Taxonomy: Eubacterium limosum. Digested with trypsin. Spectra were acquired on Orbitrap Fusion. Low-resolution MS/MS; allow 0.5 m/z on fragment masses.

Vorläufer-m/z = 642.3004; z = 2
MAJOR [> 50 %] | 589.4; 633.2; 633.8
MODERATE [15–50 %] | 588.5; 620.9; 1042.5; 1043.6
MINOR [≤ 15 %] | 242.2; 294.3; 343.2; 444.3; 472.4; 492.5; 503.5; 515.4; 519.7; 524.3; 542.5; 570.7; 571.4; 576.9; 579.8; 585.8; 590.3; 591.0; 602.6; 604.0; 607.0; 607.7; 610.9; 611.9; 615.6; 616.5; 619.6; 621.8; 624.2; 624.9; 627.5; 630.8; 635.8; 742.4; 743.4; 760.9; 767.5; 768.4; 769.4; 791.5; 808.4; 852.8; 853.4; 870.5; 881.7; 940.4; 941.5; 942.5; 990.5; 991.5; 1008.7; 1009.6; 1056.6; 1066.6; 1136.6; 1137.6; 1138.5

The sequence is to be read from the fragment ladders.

Since the precursor at m/z 642.3004 has charge 2+, its neutral mass is 1282.586 Da.

Reading from the C-terminal end, the y series starts at water plus a proton (19.018):
y2 294.3: +275.3 = a gap that may be C(+57.02) + D, or F + K/Q, or K/Q + M(+15.99) (this step gives no order)
y4 524.3: +230.0 = a gap that may be D + D, or E + T, or M + V (this step gives no order)
y6 742.4: +218.1 = a gap that may be A + F, or A + M(+15.99), or M + S (this step gives no order)
y7 870.5: +128.1 = K/Q
y8 941.5: +71.0 = A
y9 1042.5: +101.0 = T
From the final y ion to the full peptide (MH+): 241.1 = a gap that may be K/Q + L/I (this step gives no order)

b-ion ladder, read starting at the N-terminus, from a single proton (1.007):
b2 242.2: +241.2 = a gap that may be K/Q + L/I (this step gives no order)
b3 343.2: +101.0 = T
b5 542.5: +199.3 = a gap that may be A + K/Q (this step gives no order)
b? 990.5: +448.0 = residues left unassigned
b? 1137.6: +147.1 = F
Subtract the last b ion from the whole peptide (MH+, less water): 128.0 = K/Q

Result: [gap 241.2]TA(K/Q)[gap 218.1][gap 230.0]F(K/Q), incomplete where a mass is shown.

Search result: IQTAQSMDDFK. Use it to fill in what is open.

- IQ: calculated 241.143, observed 241.2
- SM: calculated 218.073, observed 218.1
- DD: calculated 230.054, observed 230.0
The whole peptide comes to 1282.586 Da, against 1282.586 measured.

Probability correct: 99%
Peak identities: 242.2 b2, 294.3 y2, 343.2 b3, 524.3 y4, 542.5 b5, 585.8 y10^2+, 633.2 p-18^2+, 742.4 y6, 853.4 y7-17, 870.5 y7, 941.5 y8, 942.5 y8 iso1, 990.5 b9, 991.5 b9 iso1, 1042.5 y9, 1043.6 y9 iso1, 1137.6 b10